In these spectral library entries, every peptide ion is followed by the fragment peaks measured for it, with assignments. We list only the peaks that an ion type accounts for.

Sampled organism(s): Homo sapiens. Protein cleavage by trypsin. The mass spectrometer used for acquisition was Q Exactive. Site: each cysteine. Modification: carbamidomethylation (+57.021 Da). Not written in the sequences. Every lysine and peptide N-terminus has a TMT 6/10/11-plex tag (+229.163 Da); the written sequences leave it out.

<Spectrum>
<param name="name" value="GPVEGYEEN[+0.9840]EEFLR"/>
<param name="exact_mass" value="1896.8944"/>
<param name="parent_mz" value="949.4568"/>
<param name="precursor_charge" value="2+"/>
<mzs>112.087 120.081 136.075 158.092 169.133 175.118 197.128 230.170 241.081 245.076 259.091 259.197 271.175 287.191 288.202 326.169 356.109 374.119 435.272 455.318 546.305 564.314 612.355 669.376 693.354 791.350 832.439 961.482 1205.552 1286.551 1334.589</mzs>
<intensities>6.9 35.8 29.8 13.6 23.0 58.0 6.2 100.0 15.6 12.0 10.4 10.5 10.0 18.4 9.0 7.2 10.8 12.4 12.8 26.9 7.8 15.3 17.5 19.9 46.2 7.2 16.4 15.5 19.3 18.4 7.2</intensities>
<ann>"imm. R-NH3" "imm. F" "imm. Y" "y1-NH3" "internal PV-CO" "y1" "internal PV" "intact tag" "internal EE-H2O" "internal EN[+0.9840]" "internal EE" "a1" "y2-NH3" "b1" "y2" "internal PVE" "internal EEN[+0.9840]-H2O" "internal EEN[+0.9840]" "y3" "a3" "y4-H2O" "y4" "b4" "b5" "y5" "y6-NH3" "b6" "b7" "b9" "y10" "b10"</ann>
</Spectrum>
How sure: high, 99%

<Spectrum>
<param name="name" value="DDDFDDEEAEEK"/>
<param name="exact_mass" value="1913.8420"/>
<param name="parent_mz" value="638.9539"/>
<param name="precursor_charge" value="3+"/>
<mzs>120.080 230.170 345.196 376.275 460.223 487.307 505.317 575.249 634.359 705.396 722.317 837.344 952.371 1081.411</mzs>
<intensities>17.7 49.6 100.0 33.7 12.4 7.6 27.8 46.3 17.0 11.8 10.0 20.2 37.2 7.2</intensities>
<ann>"imm. F" "intact tag" "b1" "y1" "b2" "y2-H2O" "y2" "b3" "y3" "y4" "b4" "b5" "b6" "b7"</ann>
</Spectrum>
How sure: high, 99%

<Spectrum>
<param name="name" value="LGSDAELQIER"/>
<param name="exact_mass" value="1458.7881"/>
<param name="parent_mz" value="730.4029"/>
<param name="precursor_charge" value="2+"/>
<mzs>112.087 158.092 175.118 201.086 214.154 215.138 230.169 242.149 243.133 287.133 304.160 315.258 316.112 343.253 371.190 400.274 417.243 487.305 602.332 658.385 673.370 774.416 787.427 802.411 858.464 887.497 915.495 973.485 1015.555 1043.553 1117.544</mzs>
<intensities>8.3 14.3 70.9 6.7 3.4 4.8 100.0 13.3 5.4 5.2 4.7 17.9 4.2 12.9 3.5 4.7 5.0 5.1 45.6 25.2 20.4 11.8 3.3 67.8 42.3 5.4 20.8 3.4 4.0 14.4 19.3</intensities>
<ann>"imm. R-NH3" "y1-NH3" "y1" "internal AE" "internal LQ-CO" "internal EL-CO" "intact tag" "internal LQ" "internal EL" "y2-NH3" "y2" "a1" "internal DAE" "b1" "internal ELQ" "b2" "y3" "b3" "b4" "y5" "b5" "a6" "y6" "b6" "y7" "a7" "b7" "y8" "a8" "b8" "y10"</ann>
</Spectrum>
How sure: high, 99%